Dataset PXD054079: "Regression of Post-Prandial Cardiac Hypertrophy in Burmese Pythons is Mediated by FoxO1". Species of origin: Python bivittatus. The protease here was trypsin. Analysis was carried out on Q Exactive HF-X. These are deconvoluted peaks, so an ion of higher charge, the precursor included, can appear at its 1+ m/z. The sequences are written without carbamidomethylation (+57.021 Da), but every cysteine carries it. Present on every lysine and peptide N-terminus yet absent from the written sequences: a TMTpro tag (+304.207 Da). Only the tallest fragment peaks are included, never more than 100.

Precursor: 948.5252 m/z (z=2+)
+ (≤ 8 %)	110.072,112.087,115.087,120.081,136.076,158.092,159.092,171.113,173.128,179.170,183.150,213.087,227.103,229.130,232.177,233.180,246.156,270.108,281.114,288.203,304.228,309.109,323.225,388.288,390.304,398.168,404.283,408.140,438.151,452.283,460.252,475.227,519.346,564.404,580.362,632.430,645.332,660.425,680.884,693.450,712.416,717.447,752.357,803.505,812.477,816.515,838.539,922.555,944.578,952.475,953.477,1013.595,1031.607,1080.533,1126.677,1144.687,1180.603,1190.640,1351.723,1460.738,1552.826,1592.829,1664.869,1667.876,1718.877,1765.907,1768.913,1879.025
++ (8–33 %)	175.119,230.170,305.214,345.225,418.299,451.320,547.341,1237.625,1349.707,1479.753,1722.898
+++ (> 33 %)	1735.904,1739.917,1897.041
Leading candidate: LEIGVQSIYEDVAR (prob. 99%)
Monoisotopic mass: 1895.0325 Da | Mass error: +1.8 ppm | Explained intensity: 29% | Bond coverage: 12 of 13 | Organism: Python bivittatus
Peak identities: 112.087 -> immonium R-NH3 | 136.076 -> immonium Y | 158.092 -> y1-NH3 | 175.119 -> y1 | 229.130 -> y2-NH3 | 246.156 -> y2 | 305.214 -> whole tag | 345.225 -> y3 | 390.304 -> a1 | 408.140 -> int(YED) | 418.299 -> b1 | 460.252 -> y4 | 519.346 -> a2 | 547.341 -> b2 | 632.430 -> a3 | 660.425 -> b3 | 717.447 -> b4 | 752.357 -> y6 | 816.515 -> b5 | 944.578 -> b6 | 952.475 -> y8 | 1013.595 -> b7-H2O | 1031.607 -> b7 | 1080.533 -> y9 | 1126.677 -> b8-H2O | 1144.687 -> b8 | 1349.707 -> y12 | 1460.738 -> y13-H2O